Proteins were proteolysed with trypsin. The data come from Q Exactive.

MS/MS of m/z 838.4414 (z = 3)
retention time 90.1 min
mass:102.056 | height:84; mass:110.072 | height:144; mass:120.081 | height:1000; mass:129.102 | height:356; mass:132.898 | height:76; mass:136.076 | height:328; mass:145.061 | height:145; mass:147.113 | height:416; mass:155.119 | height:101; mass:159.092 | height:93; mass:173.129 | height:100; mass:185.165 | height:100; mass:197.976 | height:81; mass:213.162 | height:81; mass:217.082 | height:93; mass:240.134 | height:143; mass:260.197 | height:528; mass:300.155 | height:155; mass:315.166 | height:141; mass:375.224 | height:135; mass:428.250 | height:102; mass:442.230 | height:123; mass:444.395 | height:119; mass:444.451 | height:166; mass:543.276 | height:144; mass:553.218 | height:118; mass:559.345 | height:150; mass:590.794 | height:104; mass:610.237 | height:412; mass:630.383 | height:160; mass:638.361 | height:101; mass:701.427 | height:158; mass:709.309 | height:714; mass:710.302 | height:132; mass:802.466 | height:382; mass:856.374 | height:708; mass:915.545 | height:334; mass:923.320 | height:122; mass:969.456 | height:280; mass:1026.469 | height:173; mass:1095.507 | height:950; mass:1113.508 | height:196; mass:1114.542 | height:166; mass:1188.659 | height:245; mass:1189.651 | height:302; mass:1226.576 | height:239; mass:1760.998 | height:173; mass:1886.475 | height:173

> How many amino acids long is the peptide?
Number of residues: 24.

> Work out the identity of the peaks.
immonium E: 102.06
immonium H: 110.07
immonium F: 120.08
y1-H2O: 129.10
GS internal: 145.06
y1: 147.11
immonium W: 159.09
IV-CO internal: 185.17
IV internal: 213.16
SE internal: 217.08
y2: 260.20
ALD internal: 300.16
TAAA internal: 315.17
y3: 375.22
b4: 553.22
y5: 559.35
b5: 610.24
y6: 630.38
y7: 701.43
b6: 709.31
y8: 802.47
b7: 856.37
y9: 915.55
b8: 969.46
b9: 1026.47
b10-H2O: 1095.51
b10: 1113.51
y12: 1188.66

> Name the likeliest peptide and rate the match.
DWNHGVFLGSIVGSEITAAALDLK (0.99)

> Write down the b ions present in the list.
b4, b5, b6, b7, b8, b9 and b10.